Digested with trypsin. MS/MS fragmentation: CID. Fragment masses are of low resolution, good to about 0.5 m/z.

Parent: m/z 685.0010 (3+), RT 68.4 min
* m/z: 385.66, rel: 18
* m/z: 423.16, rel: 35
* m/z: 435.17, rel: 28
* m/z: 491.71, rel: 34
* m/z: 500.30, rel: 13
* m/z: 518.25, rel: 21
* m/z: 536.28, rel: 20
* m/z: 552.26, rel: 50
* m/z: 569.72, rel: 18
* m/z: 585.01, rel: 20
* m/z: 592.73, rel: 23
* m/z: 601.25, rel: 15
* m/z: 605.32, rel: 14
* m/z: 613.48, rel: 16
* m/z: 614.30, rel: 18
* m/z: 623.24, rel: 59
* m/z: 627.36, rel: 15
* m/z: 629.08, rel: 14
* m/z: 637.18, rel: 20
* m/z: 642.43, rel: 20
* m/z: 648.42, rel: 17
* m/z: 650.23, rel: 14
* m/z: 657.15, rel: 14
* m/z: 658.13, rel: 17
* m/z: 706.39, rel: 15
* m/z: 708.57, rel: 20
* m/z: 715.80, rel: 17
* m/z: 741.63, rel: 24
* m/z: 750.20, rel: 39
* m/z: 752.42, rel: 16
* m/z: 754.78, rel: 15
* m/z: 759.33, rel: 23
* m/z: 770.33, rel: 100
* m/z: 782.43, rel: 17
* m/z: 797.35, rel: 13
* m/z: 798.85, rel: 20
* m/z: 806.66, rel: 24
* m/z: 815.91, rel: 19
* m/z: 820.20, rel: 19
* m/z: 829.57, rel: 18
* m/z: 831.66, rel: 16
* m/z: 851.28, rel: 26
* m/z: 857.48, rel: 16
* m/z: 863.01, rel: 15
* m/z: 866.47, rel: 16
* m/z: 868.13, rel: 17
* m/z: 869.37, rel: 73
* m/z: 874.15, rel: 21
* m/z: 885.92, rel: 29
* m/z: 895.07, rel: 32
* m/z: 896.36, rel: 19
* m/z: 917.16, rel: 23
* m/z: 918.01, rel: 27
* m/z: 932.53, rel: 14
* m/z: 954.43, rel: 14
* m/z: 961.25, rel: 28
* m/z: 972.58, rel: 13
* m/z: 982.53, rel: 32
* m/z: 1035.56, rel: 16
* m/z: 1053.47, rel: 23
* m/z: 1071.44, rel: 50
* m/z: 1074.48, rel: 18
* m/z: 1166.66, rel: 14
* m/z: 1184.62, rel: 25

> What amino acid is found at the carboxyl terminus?
Arginine (R)

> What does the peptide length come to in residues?
It contains 18 residues.

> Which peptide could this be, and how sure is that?
YTSALTYDGVLVM(ox)AETFR
Estimated confidence: confident, 99%
Close rivals: none in contention

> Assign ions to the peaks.
385.66 is y(6)++, 423.16 is b(4) or y(3), 435.17 is y(7)++, 491.71 is y(8)++, 518.25 is b(5)-H2O, 536.28 is b(5), 552.26 is y(4), 569.72 is y(10)++, 592.73 is b(11)++, 605.32 is y(5)-H2O, 623.24 is y(5), 627.36 is y(11)++, 642.43 is b(12)++, 715.80 is b(13)++, 759.33 is y(13)++, 770.33 is y(6), 815.91 is y(14)++ or b(15)++, 866.47 is b(16)++, 869.37 is y(7), 895.07 is y(16)++, 954.43 is b(9)-H2O, 982.53 is y(8), 1053.47 is b(10)-H2O, 1071.44 is b(10), 1184.62 is b(11)

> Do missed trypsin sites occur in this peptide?
Zero.

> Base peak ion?
The ion observed at m/z 770.33 is y(6). It represents the last 6 residues (MAETFR), charge 1+.

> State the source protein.
Glutamate receptor 4 (Gria4, Q9Z2W8, Mus musculus), residues 296 to 313; number of other genes with the same peptide: 2.

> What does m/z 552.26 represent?
m/z 552.26 corresponds to y(4), i.e. the last 4 residues (ETFR), charge 1+.